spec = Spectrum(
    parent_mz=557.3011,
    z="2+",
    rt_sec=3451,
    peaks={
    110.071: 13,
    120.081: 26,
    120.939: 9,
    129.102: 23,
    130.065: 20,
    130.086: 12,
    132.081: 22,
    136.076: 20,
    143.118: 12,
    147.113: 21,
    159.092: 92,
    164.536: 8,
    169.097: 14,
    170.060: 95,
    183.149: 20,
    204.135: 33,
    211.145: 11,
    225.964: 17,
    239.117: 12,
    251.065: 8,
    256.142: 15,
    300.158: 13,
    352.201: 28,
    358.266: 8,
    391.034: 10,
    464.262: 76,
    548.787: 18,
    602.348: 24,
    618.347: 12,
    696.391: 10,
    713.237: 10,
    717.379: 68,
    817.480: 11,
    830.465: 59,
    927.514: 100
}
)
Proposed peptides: {"WPLDGDLLGK": "high, 99%"}
Calculated mass: 1112.5866 Da | Error: +0.9 ppm | Organism: Scophthalmus maximus | Order not fixed by the main ion series: G5-L8
Matched peaks: 927.514 -> y9+ | 159.092 -> imm. W | 464.262 -> y9++ | 717.379 -> y7+ | 830.465 -> y8+ | 204.135 -> y2+ | 602.348 -> y6+ | 129.102 -> y1-H2O+ | 147.113 -> y1+ | 183.149 -> int. PL-CO | 548.787 -> precursor-NH3++ | 256.142 -> a2+ | 130.086 -> y1-NH3+ | 211.145 -> int. PL

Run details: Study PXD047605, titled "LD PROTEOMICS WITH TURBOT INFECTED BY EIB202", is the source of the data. Organism of origin: Scophthalmus maximus. Experimental condition: material: liver lipid droplets; time: 48 hours post-injection; treatment: PBS injection (control). The proteins had been digested by trypsin. Fragmentation: HCD; instrument: Q Exactive HF.